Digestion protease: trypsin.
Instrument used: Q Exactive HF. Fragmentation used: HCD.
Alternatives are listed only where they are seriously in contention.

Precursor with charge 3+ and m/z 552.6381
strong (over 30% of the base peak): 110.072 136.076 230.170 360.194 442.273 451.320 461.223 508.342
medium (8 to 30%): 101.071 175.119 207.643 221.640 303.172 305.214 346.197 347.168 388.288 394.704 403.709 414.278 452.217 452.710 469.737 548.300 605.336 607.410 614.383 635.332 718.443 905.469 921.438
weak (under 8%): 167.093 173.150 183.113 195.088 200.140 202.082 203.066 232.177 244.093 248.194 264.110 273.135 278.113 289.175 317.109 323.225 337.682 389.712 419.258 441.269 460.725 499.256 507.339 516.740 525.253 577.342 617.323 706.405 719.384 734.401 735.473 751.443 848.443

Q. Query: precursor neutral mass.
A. 1654.892 Da = 3 × (m/z − 1.00728).

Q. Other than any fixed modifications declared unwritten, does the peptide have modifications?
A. Yes. To be listed: a TMTpro tag on the N-terminus and a TMTpro tag on K9.

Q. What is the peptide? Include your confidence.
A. (tmtpro)-HYNSDQVGK(tmtpro)
Estimated confidence: 99%
Not ruled out: -

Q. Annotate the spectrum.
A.
- imm. Q, 101.071
- imm. H, 110.072
- imm. Y, 136.076
- internal NS, 202.082
- internal SD, 203.066
- b1++, 221.640
- internal DQ, 244.093
- internal YN, 278.113
- b2++, 303.172
- whole tag, 305.214
- internal NSD, 317.109
- b3++, 360.194
- b4-H2O++, 394.704
- b4++, 403.709
- a1+, 414.278
- b1+, 442.273
- y1+, 451.320
- b5-H2O++, 452.217
- b5-NH3++, 452.710
- b5++, 461.223
- y2+, 508.342
- b6-NH3++, 516.740
- b6++, 525.253
- a2+, 577.342
- b2+, 605.336
- y3+, 607.410
- y4-NH3+, 718.443
- b3+, 719.384
- y4+, 735.473
- b5+, 921.438

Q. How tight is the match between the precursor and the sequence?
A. The calculated m/z is 552.6381, so the error is 0.0 ppm.

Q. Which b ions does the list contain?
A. b1, b2, b3, b4, b5 and b6.